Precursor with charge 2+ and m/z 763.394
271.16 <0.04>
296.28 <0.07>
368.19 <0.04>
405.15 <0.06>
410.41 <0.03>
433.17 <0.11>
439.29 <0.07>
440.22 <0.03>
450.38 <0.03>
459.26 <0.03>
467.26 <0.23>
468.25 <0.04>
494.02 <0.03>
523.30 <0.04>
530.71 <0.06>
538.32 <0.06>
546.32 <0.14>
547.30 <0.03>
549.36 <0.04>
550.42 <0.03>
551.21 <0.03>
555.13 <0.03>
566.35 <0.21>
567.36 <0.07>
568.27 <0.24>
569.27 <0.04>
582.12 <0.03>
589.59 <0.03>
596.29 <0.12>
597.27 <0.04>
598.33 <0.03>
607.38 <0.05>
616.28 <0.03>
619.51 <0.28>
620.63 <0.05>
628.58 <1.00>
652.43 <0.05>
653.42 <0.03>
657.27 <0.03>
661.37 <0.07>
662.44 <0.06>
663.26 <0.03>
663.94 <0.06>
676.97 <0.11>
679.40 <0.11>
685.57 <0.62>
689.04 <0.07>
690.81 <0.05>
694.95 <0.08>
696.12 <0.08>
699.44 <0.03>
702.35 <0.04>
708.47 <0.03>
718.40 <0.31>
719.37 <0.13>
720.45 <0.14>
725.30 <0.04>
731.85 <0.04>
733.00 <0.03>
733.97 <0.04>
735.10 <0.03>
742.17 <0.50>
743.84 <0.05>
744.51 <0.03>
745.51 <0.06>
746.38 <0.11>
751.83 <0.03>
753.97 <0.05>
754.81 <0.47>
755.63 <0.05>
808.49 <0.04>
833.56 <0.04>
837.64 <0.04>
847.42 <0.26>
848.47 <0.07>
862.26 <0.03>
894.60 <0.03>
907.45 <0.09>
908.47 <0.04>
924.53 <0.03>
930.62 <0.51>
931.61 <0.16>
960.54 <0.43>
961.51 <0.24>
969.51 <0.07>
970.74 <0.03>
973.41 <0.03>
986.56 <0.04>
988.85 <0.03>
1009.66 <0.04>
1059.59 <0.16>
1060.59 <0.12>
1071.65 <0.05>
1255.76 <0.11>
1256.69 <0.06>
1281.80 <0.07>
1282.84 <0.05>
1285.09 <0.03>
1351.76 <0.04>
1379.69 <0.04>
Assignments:
- 459.26: y3
- 546.32: y4
- 661.37: y5
- 718.40: y6
- 847.42: y7
- 960.54: y8
- 1059.59: y9
- 1255.76: y11
- 628.58: y11²⁺
- 685.57: y12²⁺
- 271.16: b2
- 368.19: b3
- 467.26: b4
- 566.35: b5
- 679.40: b6
- 808.49: b7
- 619.51: y11-H2O²⁺
- 450.38: b4-NH3
- 549.36: b5-NH3
- 439.29: a4
- 538.32: a5
- 754.81: p-H2O²⁺
- 468.25: b4 isotope
- 547.30: y4 isotope
- 567.36: b5 isotope
- 719.37: y6 isotope
- 961.51: y8 isotope
- 1060.59: y9 isotope
- 1256.69: y11 isotope
Interpretation: [Carbamyl]-INPVVIEGDSFHR, probability 0.85
PTMs: carbamylation on the N-terminus; Monoisotopic mass: 1524.7685 Da; Cleavages seen: 10 of 12; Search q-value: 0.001; From protein: Phosphoribulokinase (BAE27_08340, A0A1E7YM60); Species: Acidithiobacillus caldus; Neutral mass: 1524.773 Da

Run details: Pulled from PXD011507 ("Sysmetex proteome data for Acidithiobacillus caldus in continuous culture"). The specimen is from Acidithiobacillus caldus. The sample: strain: DSM 8584; genome: GCF_000175575.2; setting: axenic continuous culture, 38 °C; medium: Mackintosh basal salt medium with 5 mM potassium tetrathionate, pH 2.0. Proteolysis: trypsin. Instrument: LTQ Orbitrap Elite (fragmentation by CID). Low-resolution MS/MS; allow 0.5 m/z on fragment masses.